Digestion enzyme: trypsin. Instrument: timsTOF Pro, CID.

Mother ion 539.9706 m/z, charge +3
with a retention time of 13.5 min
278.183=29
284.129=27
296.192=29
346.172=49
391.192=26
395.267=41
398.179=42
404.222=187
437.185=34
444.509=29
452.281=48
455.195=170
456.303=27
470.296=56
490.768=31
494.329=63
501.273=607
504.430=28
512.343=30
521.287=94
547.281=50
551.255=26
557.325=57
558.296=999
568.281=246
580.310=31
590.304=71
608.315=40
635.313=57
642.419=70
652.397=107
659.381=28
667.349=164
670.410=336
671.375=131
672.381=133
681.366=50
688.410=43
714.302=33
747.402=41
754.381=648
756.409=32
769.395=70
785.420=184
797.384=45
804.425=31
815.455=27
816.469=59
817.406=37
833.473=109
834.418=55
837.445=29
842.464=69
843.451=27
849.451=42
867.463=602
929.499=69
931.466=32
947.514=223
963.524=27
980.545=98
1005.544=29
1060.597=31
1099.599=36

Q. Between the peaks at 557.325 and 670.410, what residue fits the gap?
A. The peaks are 113.085 apart, matching leucine or isoleucine (L/I) with residue mass 113.084.

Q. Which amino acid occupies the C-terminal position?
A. Residue: arginine (R).

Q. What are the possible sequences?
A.
1. DKIISLYNIGPAASR - 99%

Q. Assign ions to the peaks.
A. 391.192 LYN internal, 404.222 y4, 452.281 b4-H2O, 470.296 b4, 501.273 y5, 557.325 b5, 558.296 y6, 652.397 b6-H2O, 670.410 b6, 671.375 y7, 785.420 y8, 815.455 b7-H2O, 833.473 b7, 929.499 b8-H2O, 947.514 b8, 1060.597 b9, 1099.599 b10-H2O